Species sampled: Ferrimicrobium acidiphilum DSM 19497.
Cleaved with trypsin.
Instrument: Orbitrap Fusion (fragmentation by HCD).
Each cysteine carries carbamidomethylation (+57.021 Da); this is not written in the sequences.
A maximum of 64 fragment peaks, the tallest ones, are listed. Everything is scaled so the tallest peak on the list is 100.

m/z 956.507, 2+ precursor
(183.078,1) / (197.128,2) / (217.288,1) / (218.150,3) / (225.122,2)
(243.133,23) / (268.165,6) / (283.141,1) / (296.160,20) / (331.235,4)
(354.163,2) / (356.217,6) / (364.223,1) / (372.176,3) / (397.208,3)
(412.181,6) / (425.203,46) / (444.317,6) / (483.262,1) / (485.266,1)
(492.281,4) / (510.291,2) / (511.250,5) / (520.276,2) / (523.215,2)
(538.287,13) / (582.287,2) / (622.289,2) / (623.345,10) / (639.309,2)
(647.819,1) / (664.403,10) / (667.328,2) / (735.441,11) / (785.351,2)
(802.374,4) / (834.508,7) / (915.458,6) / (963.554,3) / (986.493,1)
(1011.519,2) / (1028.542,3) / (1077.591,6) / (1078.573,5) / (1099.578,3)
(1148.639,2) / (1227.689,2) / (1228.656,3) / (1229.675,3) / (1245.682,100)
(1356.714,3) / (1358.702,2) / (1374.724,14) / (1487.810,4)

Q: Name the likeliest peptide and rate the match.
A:
* [-17.0265]-QALELEPANEVAGYLLAK, near certain

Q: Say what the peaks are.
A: 183.078 is b2, 218.150 is y2, 225.122 is int(LE-H2O), 243.133 is int(LE), 268.165 is a3, 283.141 is int(PAN), 296.160 is b3, 331.235 is y3, 354.163 is int(ELE-H2O), 356.217 is int(LEL), 372.176 is int(ELE), 397.208 is a4, 412.181 is int(EPAN), 425.203 is b4, 444.317 is y4, 510.291 is a5, 511.250 is int(PANEV), 520.276 is b5-H2O, 538.287 is b5, 582.287 is int(PANEVA), 623.345 is y12++, 664.403 is y6, 667.328 is b6, 735.441 is y7, 834.508 is y8, 963.554 is y9, 1077.591 is y10, 1148.639 is y11, 1228.656 is y12-NH3, 1245.682 is y12, 1356.714 is y13-H2O, 1374.724 is y13, 1487.810 is y14

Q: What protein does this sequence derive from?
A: Thioredoxin (trxA1, A0A0D8FWZ9), residues 127 to 144.

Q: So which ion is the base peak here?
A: That peak, m/z 1245.682, is y12: the last 12 residues (PANEVAGYLLAK), charge 1+.

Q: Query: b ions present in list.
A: b2, b3, b4, b5 and b6.

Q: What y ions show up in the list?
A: y2, y3, y4, y6, y7, y8, y9, y10, y11, y12, y13 and y14.